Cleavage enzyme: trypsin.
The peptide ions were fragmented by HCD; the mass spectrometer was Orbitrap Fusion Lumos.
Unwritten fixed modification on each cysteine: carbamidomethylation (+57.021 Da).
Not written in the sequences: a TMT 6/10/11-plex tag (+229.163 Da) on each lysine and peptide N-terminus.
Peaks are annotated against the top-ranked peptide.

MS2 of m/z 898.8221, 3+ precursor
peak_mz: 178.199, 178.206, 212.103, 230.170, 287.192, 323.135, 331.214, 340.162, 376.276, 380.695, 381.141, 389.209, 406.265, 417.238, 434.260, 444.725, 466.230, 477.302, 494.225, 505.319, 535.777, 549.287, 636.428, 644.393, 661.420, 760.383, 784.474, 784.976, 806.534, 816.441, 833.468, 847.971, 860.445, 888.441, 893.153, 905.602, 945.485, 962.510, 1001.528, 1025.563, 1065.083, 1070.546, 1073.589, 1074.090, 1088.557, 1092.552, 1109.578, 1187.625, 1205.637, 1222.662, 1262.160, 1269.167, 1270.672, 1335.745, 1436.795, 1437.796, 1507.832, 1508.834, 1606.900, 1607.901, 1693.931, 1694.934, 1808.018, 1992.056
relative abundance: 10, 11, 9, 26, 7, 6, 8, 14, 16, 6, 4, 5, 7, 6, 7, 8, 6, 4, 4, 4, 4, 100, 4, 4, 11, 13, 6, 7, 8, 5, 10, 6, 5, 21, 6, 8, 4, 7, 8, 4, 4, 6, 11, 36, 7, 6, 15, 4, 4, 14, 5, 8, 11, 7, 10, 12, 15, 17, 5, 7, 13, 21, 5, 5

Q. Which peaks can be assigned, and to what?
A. 549.287: b3 | 230.170: intact tag | 888.441: b6 | 1694.934: y13 iso1 | 1508.834: y11 iso1 | 376.276: y1 | 1507.832: y11 | 1109.578: y7 | 1222.662: y8 | 340.162: PNQ internal | 1693.931: y13 | 760.383: b5 | 1437.796: y10 iso1 | 661.420: y3 | 1073.589: y17++ | 1436.795: y10 | 833.468: y5 | 212.103: PN internal | 1001.528: b7 | 331.214: y3++ | 1607.901: y12 iso1 | 287.192: b1 | 434.260: b2 | 1335.745: y9 | 1088.557: b8 | 962.510: y6 | 406.265: a2 | 893.153: precursor-NH3+++ | 1092.552: y7-NH3 | 417.238: y5++ | 1070.546: b8-H2O | 1606.900: y12 | 860.445: a6 | 816.441: y5-NH3 | 1187.625: b9 | 1065.083: y17-NH3++ | 644.393: y3-NH3 | 945.485: y6-NH3 | 1205.637: y8-NH3 | 505.319: y2

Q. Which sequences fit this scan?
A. GFDPNQISVATLLFEGDREK, near certain

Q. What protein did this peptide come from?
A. Alkyldihydroxyacetonephosphate synthase, peroxisomal (Agps, Q8C0I1), residues 444 to 463.

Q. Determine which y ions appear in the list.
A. y1, y2, y3, y5, y6, y7, y8, y9, y10, y11, y12, y13 and y17.

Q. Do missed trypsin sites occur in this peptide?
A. The enzyme failed to cut after R18, giving a count of 1.

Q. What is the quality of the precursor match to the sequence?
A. The expected m/z is 898.8216, making the error +0.5 ppm.